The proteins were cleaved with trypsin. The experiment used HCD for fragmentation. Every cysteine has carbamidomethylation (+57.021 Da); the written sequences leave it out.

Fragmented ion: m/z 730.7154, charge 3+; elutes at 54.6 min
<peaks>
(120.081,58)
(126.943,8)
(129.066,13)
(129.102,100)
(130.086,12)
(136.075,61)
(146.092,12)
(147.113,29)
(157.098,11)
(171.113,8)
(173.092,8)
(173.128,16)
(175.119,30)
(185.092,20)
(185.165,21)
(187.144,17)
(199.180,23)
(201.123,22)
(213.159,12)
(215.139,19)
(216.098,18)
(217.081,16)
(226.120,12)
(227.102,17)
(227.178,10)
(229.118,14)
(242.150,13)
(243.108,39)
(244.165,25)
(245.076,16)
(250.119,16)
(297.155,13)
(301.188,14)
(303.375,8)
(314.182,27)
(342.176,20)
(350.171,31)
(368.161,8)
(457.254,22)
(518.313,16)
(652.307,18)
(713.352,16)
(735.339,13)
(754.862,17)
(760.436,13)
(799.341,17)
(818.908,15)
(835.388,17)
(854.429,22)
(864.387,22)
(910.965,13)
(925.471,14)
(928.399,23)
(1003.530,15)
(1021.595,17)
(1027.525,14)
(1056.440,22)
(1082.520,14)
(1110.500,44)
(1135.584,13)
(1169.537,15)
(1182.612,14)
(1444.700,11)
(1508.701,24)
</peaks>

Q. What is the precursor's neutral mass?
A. 2189.124 Da, calculated as (m/z − 1.00728) × 3.

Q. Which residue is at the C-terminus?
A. Arginine (R).

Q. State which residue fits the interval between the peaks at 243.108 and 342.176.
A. Delta = 99.068; match: valine (V) (residue mass 99.068).

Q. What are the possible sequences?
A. AGNVVLKPEILQEM[Oxidation]QDYAR - 0.99

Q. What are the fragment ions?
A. 129.066 = b2 | 136.075 = imm. Y | 175.119 = y1 | 243.108 = b3 | 314.182 = a4 | 342.176 = b4 | 652.307 = y5 | 735.339 = y6-CH4SO | 754.862 = y12^2 | 799.341 = y6 | 818.908 = y13^2 | 864.387 = y7-CH4SO | 1021.595 = b10 | 1056.440 = y8 | 1169.537 = y9 | 1444.700 = y12-CH4SO | 1508.701 = y12

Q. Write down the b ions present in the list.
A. b2, b3, b4 and b10.

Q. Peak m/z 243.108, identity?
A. The signal at m/z 243.108 corresponds to b3, namely the first 3 residues (AGN), charge 1+.

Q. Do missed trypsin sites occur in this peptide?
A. No site was missed.

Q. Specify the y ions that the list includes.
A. y1, y5, y6, y8, y9, y12 and y13.